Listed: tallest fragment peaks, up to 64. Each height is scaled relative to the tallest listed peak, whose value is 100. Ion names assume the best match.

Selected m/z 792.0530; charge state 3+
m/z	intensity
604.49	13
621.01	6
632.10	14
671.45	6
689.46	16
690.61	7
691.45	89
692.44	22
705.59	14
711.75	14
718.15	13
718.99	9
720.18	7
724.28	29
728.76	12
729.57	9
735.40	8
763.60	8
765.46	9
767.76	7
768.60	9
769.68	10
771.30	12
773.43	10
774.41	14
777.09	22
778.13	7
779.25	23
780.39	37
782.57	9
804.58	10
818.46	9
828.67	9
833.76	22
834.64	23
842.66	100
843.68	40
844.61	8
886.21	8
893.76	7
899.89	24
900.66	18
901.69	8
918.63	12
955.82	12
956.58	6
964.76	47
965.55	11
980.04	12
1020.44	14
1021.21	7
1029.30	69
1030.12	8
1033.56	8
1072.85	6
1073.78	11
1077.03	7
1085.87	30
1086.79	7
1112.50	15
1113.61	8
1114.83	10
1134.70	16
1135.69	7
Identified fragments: y5 (604.49), y6 +S (691.45), y7 +I (804.58), y8 +N (918.63), y9 +D (1033.56), y10 +T (1134.70), y11++ +K (632.10), y12++ +F (705.59), y13++ +M(ox) (779.25), y16++ +ELE (964.76), y17++ +E (1029.30), y18++ +L (1085.87), b6 (689.46), b7 +E (818.46), b9 +M(ox)F (1112.50), b10++ +K (621.01), b14++ (842.66), b15++ +S (886.21), b19++ (1114.83), b13-H2O++ (777.09), b6 isotope (690.61), y6 isotope (692.44), b9 isotope (1113.61), y10 isotope (1135.69)
Hits:
  GFLEELEM(ox)FKTDNISTENIK	confident, 99%
Monoisotopic mass: 2373.1410 Da; Error: -1.6 ppm; Matched intensity: 54%; Backbone bonds with an ion: 14 of 19; Source protein: Adenylosuccinate synthetase (purA, Q181Q7); Protein positions: 78-97; Organism: Clostridioides difficile; Observed mass: 2373.137 Da; Residues whose order the peaks leave open: G1-F2, E5-L6, T16-I19

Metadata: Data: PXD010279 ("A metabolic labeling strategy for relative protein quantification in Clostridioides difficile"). The sample was obtained from Clostridioides difficile 630. Recorded for this sample: strain: 630Δerm; material: cells; extract: cytosolic protein fraction; medium: brain heart infusion (BHI) complex medium; time: late exponential phase; internal standard: 15N-labelled cells grown on 15N-CDCM. The digestion used trypsin. Mass spectrometer: LTQ Orbitrap Velos. Fragmentation method: CID. MS2 resolution: low (0.5 m/z tolerance).